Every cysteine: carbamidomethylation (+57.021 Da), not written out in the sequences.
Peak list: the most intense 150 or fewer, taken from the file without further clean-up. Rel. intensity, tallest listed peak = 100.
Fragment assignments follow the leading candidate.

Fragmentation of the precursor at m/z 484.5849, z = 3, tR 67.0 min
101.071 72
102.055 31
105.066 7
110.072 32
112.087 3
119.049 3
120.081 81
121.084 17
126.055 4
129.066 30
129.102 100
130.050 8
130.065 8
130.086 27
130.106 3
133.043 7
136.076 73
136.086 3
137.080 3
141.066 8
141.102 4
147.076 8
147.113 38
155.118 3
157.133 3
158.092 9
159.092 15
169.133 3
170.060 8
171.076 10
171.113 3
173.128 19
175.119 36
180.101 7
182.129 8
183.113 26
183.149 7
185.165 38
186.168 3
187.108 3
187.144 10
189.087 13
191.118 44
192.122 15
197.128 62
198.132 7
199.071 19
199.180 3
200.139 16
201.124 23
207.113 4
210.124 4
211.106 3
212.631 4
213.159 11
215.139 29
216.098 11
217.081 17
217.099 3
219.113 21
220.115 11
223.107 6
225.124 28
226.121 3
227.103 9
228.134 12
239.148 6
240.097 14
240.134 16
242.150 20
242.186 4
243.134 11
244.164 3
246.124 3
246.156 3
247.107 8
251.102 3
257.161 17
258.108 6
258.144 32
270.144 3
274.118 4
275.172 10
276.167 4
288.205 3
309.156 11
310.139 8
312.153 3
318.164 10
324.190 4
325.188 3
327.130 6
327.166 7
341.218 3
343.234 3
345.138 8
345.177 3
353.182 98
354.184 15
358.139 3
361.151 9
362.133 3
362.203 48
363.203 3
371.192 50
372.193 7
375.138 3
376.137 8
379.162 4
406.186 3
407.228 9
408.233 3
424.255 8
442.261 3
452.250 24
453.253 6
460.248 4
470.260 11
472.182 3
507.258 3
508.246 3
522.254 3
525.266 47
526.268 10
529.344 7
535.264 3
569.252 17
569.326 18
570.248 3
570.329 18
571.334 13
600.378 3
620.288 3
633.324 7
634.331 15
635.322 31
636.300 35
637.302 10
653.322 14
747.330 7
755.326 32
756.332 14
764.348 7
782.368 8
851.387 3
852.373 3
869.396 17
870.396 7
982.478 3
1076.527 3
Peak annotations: 147.11 = y1 +K, 275.17 = y2 +Q, 362.20 = y3 +S, 525.27 = y4 +Y, 653.32 = y5 +Q, 327.17 = y5++, 782.37 = y6 +E, 869.40 = y7 +S, 982.48 = y8 +L, 243.13 = b2 +EL, 371.19 = b3 +Q, 470.26 = b4 +V, 129.10 = y1-H2O, 130.09 = y1-NH3, 257.16 = y2-H2O, 258.14 = y2-NH3, 345.18 = y3-NH3, 507.26 = y4-H2O, 636.30 = y5-NH3, 318.16 = y5-H2O++, 851.39 = y7-H2O, 852.37 = y7-NH3, 225.12 = b2-H2O, 353.18 = b3-H2O, 452.25 = b4-H2O, 102.06 = a1, 215.14 = a2, 327.13 = int SEQ-H2O, 341.22 = int LQV, 345.14 = int SEQ, 361.15 = int QYS-H2O, 379.16 = int QYS, 101.07 = Imm-Q, 136.08 = Imm-Y, 137.08 = Imm-Y 13C, 354.18 = b3-H2O 13C, 363.20 = y3 13C, 372.19 = b3 13C, 453.25 = b4-H2O 13C, 526.27 = y4 13C, 637.30 = y5-NH3 13C, 870.40 = y7 13C
Best candidate: ELQVLSEQYSQK - 99%
Theoretical neutral mass: 1450.7304 Da
Mass error: +1.7 ppm
Protein: TRIO and F-actin-binding protein (TRIOBP, Q9H2D6)
Position in protein: 2201-2212
Taxon: Homo sapiens
Neutral mass: 1450.733 Da

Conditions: The sample was obtained from Homo sapiens. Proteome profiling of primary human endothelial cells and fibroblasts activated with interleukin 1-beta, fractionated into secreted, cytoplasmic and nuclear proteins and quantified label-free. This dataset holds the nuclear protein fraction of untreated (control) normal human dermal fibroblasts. Recorded for this sample: material: primary fibroblasts; treatment: untreated control; extract: nuclear protein fraction; method: LC-MS/MS Q Exactive, data-dependent, label-free. The enzyme used for digestion was trypsin. Fragmentation by HCD.